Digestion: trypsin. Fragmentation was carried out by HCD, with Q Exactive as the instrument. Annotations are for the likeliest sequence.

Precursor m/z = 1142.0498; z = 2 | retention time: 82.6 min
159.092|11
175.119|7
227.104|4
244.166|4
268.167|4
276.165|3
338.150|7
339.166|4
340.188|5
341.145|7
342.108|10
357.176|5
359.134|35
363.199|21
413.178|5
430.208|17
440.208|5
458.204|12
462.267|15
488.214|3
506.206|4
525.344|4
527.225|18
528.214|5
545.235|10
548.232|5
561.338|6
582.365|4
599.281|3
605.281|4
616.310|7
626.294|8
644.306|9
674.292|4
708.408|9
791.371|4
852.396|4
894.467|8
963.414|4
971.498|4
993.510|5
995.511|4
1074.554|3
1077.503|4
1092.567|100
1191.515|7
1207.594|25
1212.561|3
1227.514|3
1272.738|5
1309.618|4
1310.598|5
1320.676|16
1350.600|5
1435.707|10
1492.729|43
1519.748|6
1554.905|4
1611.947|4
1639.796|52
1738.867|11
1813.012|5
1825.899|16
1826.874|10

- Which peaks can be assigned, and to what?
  {"175.12": "y1", "276.17": "y2", "363.20": "y3", "462.27": "y4", "561.34": "y5", "708.41": "y6", "894.47": "y8", "995.51": "y9", "1092.57": "y10", "1207.59": "y11", "1320.68": "y12", "1435.71": "y13", "1492.73": "y14", "1639.80": "y15", "1738.87": "y16", "1825.90": "y17", "359.13": "b3", "458.20": "b4", "545.24": "b5", "644.31": "b6", "791.37": "b7", "963.41": "b9", "1074.55": "y10-H2O", "527.23": "b5-H2O", "626.29": "b6-H2O", "430.21": "a4", "616.31": "a6", "159.09": "Imm-W"}

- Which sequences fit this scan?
  WGDVSVFGDLDPTGEFVVSTR
Reliability: firm, 99%